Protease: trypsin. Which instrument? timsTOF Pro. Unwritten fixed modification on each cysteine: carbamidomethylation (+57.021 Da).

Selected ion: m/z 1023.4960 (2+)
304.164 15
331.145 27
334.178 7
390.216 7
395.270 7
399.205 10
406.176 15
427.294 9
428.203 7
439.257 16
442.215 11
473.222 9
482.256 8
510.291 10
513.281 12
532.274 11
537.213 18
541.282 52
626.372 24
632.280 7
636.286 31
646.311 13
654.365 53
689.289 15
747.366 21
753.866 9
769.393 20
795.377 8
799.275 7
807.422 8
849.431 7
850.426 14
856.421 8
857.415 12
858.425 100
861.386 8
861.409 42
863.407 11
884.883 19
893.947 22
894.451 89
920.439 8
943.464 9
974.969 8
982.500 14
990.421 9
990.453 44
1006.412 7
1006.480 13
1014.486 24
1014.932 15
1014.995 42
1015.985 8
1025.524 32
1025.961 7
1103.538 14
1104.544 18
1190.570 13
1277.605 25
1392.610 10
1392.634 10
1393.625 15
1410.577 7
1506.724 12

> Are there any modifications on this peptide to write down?
None to report.

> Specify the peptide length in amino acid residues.
The peptide has 18 residues.

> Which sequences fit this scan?
VCAPILDSSLENTNDIER (confidence 99%)

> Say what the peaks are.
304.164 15 y2
331.145 27 b3
334.178 7 none
390.216 7 none
395.270 7 int APIL
399.205 10 none
406.176 15 none
427.294 9 none
428.203 7 none
439.257 16 int PILD
442.215 11 int CAPI
473.222 9 none
482.256 8 none
510.291 10 none
513.281 12 none
532.274 11 y4
537.213 18 none
541.282 52 b5
626.372 24 a6
632.280 7 none
636.286 31 none
646.311 13 y5
654.365 53 b6
689.289 15 none
747.366 21 y6
753.866 9 none
769.393 20 b7
795.377 8 none
799.275 7 none
807.422 8 none
849.431 7 y15-18^2+
850.426 14 none
856.421 8 b8
857.415 12 none
858.425 100 y15^2+
861.386 8 none
861.409 42 y7
863.407 11 none
884.883 19 none
893.947 22 y16^2+
894.451 89 none
920.439 8 none
943.464 9 b9
974.969 8 none
982.500 14 none
990.421 9 none
990.453 44 y8
1006.412 7 none
1006.480 13 none
1014.486 24 prec-18^2+
1014.932 15 none
1014.995 42 prec-18^2+ M+1
1015.985 8 none
1025.524 32 none
1025.961 7 none
1103.538 14 y9
1104.544 18 y9 M+1
1190.570 13 y10
1277.605 25 y11
1392.610 10 none
1392.634 10 y12
1393.625 15 y12 M+1
1410.577 7 none
1506.724 12 none

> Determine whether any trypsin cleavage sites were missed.
No site was missed.